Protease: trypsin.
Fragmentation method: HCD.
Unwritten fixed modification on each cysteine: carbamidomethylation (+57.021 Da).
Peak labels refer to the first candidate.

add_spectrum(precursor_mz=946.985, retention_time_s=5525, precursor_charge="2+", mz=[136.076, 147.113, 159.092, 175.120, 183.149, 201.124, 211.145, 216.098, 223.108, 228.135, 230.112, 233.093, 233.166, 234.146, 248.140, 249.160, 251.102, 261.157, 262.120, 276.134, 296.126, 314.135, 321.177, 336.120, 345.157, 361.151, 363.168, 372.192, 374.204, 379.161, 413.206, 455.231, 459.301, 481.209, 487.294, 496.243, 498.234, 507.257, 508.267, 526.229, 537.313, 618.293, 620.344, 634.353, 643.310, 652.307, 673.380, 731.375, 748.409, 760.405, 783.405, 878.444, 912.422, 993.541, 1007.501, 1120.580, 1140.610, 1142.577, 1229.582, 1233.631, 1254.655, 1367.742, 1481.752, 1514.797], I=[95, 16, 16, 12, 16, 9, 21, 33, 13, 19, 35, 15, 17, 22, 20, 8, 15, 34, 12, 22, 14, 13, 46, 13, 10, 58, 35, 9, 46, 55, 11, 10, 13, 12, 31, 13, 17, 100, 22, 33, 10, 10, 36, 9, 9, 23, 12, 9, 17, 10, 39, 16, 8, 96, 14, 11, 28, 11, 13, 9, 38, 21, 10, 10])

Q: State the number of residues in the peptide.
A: A total of 15 residues.

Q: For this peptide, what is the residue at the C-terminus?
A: Lysine (K).

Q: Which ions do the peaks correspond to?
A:
147.113  y1 +K
234.146  y2 +S
321.177  y3 +S
507.257  y4 +W
620.344  y5 +I
783.405  y6 +Y
993.541  y8 +PI
1140.610  y9 +F
1254.655  y10 +N
1367.742  y11 +I
1514.797  y12 +F
251.102  b2 +YS
379.161  b3 +Q
526.229  b4 +F
233.093  b2-18
361.151  b3-18
223.108  a2
498.234  a4
183.149  int(PI-28)
211.145  int(PI)
216.098  int(SQ)
228.135  int(IN)
248.140  int(QF-28)
262.120  int(NF)
276.134  int(QF)
345.157  int(SQF-18)
363.168  int(SQF)
487.294  int(PIYI)
760.405  int(PIYIWS)
136.076  immonium Y
159.092  immonium W

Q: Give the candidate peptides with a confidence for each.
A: YSQFINFPIYIWSSK
Probability: 0.99
Next best: -

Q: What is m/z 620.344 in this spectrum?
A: Ion y5 is the peak at m/z 620.344: the last 5 residues (IWSSK), charge 1+.

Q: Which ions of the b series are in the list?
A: b2, b3 and b4.

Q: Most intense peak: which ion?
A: m/z 507.257 = y4; the last 4 residues (WSSK), charge 1+.

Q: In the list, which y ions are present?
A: y1, y2, y3, y4, y5, y6, y8, y9, y10, y11 and y12.